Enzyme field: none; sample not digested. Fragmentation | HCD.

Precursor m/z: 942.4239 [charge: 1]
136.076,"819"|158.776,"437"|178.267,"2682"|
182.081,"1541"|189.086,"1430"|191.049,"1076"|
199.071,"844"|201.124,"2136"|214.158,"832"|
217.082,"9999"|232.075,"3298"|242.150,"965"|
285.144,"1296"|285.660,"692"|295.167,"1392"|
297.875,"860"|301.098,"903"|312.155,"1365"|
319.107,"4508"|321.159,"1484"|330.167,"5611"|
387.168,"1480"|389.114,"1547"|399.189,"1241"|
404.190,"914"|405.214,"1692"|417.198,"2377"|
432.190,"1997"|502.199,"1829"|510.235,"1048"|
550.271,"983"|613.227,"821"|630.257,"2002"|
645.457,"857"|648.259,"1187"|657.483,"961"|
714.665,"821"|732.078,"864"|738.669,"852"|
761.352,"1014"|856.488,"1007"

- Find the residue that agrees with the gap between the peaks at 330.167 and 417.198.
  The interval measures 87.031 and matches serine (S), residue mass 87.032.

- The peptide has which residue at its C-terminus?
  Tyrosine [Y].

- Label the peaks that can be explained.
  182.081: y1, 295.167: y2, 217.082: b2, 330.167: b3, 417.198: b4, 761.352: b7, 405.214: y3-H2O, 399.189: b4-H2O, 502.199: b5-H2O, 630.257: b6-H2O, 189.086: a2, 191.049: SC internal, 201.124: LS internal, 232.075: CQ internal, 242.150: QL internal, 301.098: SCQ-H2O internal, 319.107: SCQ internal, 432.190: LSCQ internal, 136.076: imm Y

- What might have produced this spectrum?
  SELSCQLY
Assignment confidence: 99%

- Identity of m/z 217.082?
  What appears at m/z 217.082 is b2, namely the first 2 residues (SE), charge 1+.